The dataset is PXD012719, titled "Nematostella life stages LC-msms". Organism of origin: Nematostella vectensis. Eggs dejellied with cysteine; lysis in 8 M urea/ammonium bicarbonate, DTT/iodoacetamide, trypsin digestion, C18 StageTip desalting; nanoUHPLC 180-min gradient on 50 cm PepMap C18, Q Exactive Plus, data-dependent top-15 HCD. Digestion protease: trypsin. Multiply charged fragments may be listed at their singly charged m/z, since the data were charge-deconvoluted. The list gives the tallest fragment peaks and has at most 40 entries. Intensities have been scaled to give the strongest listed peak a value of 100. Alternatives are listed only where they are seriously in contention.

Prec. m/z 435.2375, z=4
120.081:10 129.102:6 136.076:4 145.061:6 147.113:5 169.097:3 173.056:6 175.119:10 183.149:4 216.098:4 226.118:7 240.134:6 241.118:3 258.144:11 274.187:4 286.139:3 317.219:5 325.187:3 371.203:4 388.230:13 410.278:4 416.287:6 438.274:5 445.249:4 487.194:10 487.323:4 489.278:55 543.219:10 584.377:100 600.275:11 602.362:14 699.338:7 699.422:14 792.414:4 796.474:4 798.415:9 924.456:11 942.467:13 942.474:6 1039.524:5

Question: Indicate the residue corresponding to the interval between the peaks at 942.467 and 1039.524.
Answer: Observed difference: 97.057. Matching residue: proline (P). Residue mass: 97.053.

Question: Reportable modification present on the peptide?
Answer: No, there is none to report.

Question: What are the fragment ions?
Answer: y1 = 175.119 | y2 = 274.187 | y3 = 388.230 | y4 = 489.278 | y5 = 602.362 | y7 = 796.474 | b2 = 145.061 | b9 = 942.467 | b10 = 1039.524 | y3-NH3 = 371.203 | b3-H2O = 226.118 | b4-H2O = 325.187 | b5-H2O = 438.274 | b9-H2O = 924.456 | int TN = 216.098 | int HSFD = 487.194 | immonium F = 120.081

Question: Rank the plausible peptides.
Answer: GSVVLHSFDPPITNVR
Confidence: almost certain
Competing matches: nothing close

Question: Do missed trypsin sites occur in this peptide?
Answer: Missed cleavages: none.

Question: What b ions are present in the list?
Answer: b2, b9 and b10.

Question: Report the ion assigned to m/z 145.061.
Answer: That peak, m/z 145.061, is b2: the first 2 residues (GS), charge 1+.